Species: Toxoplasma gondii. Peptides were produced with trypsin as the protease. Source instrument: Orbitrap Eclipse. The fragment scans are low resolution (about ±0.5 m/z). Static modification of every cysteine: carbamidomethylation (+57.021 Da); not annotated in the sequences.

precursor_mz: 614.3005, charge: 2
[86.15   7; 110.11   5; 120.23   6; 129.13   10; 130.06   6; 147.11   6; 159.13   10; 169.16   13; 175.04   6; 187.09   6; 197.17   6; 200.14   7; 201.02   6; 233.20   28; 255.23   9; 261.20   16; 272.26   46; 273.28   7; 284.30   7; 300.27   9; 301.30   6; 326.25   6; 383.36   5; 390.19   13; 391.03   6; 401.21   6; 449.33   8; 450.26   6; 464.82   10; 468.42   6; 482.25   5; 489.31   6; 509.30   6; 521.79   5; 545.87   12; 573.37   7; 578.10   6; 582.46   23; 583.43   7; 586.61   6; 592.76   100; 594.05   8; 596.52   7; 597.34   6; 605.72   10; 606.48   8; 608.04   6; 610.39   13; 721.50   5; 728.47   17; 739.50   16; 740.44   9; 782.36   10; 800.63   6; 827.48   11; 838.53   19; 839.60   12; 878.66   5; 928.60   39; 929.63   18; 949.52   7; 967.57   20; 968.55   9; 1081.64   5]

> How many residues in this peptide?
10 residues in total.

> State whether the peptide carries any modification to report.
Yes; oxidation on M1.

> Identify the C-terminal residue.
Lysine [K].

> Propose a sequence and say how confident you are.
M[+15.9949]LEVETSQFK (confident, 99%)

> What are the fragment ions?
147.11 y1; 509.30 y4; 610.39 y5; 739.50 y6; 838.53 y7; 967.57 y8; 261.20 b2; 390.19 b3; 489.31 b4; 1081.64 b9; 129.13 y1-H2O; 721.50 y6-H2O; 949.52 y8-H2O; 233.20 a2; 86.15 imm L/I; 740.44 y6 isotope; 839.60 y7 isotope; 968.55 y8 isotope

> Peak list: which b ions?
b2, b3, b4 and b9.

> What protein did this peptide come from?
Uncharacterized protein (TGME49_247960, S8EVC8), residues 163 to 172.